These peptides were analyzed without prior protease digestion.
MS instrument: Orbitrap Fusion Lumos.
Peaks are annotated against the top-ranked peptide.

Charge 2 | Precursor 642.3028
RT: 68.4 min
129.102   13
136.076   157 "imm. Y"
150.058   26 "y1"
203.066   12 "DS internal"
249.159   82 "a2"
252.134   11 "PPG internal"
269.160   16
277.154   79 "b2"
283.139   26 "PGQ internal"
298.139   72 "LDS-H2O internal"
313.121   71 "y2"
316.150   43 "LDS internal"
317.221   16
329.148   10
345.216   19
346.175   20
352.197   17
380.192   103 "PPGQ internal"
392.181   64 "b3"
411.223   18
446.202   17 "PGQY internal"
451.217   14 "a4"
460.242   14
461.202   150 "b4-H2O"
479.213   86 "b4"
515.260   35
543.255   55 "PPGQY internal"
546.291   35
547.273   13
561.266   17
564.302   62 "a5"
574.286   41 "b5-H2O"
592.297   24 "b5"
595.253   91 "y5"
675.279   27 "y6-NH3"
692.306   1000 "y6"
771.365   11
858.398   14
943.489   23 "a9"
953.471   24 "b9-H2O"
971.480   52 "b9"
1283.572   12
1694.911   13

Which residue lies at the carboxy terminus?
Methionine, M.

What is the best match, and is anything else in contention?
{"YLDSIPPGQYM": "99%"}